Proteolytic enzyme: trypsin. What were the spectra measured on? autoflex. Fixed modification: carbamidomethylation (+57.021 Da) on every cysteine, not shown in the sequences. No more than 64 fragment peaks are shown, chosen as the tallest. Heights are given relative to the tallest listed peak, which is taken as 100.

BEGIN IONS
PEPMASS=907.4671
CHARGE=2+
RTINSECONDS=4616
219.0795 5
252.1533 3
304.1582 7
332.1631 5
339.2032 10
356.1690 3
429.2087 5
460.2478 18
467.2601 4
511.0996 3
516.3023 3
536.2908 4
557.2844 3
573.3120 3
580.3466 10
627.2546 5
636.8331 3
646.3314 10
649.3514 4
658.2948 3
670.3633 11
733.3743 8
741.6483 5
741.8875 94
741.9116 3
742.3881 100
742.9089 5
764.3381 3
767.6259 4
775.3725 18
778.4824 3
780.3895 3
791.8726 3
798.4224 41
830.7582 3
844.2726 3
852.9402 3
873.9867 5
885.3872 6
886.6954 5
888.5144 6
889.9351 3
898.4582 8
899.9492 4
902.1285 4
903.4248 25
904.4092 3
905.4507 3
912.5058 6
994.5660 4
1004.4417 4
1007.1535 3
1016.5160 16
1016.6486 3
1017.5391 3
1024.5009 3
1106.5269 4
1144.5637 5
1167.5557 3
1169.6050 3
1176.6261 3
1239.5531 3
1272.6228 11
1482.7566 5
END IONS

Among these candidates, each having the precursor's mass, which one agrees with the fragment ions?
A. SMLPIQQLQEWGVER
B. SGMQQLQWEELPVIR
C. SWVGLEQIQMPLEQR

Answer: A
Matched fragment ions of the b and y series: 15 for A, 0 for B and 0 for C.

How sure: 99%
Identified fragments:
* 219.0795 = b2
* 304.1582 = y2
* 332.1631 = b3
* 339.2032 = int(PIQ)
* 429.2087 = b4
* 460.2478 = y4
* 467.2601 = int(PIQQ)
* 580.3466 = int(PIQQL)
* 646.3314 = y5
* 670.3633 = b6
* 733.3743 = y12-NH3++
* 741.8875 = y12++
* 742.3881 = y12++ iso1
* 775.3725 = y6
* 798.4224 = b7
* 898.4582 = precursor-H2O++
* 903.4248 = y7
* 1016.5160 = y8
* 1144.5637 = y9
* 1272.6228 = y10
* 1482.7566 = y12